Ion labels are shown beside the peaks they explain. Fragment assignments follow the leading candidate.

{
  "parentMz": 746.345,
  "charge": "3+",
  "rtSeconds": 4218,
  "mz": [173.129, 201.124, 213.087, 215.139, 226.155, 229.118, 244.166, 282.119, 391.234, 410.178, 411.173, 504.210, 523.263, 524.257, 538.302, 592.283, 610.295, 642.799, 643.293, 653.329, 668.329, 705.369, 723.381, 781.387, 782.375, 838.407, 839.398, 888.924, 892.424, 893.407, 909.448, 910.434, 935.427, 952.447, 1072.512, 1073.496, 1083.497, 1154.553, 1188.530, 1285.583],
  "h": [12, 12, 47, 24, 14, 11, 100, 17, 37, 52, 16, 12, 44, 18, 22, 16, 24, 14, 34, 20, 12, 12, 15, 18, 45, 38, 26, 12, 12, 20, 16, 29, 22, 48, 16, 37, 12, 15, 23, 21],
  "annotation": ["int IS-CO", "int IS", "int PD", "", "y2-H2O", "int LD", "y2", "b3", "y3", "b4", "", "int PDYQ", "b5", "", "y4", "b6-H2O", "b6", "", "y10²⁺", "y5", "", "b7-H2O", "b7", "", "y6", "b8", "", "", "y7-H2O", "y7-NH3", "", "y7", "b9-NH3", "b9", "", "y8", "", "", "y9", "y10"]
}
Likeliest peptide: GSHQISLDNPDYQQ[+0.9840]DFFPK, probability 0.85; else GSHQISLDNPDYQ[+0.9840]QDFFPK, probability 0.10
Modifications: deamidation on Q14
Monoisotopic mass: 2236.0073 Da
Share of listed intensity explained: 80%
Backbone bonds with an ion: 15 of 18
Species: Homo sapiens
Measured neutral mass: 2236.013 Da
Residues the ladder does not order: G1-H3, P18-K19

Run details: Species: Homo sapiens. Experimental condition: material: cells; genotype: EGFR T1041A; treatment: EGF; extract: EGFR immunoprecipitate; method: AP-MS, Q Exactive. Proteolysis was carried out with trypsin. Which fragmentation method? HCD.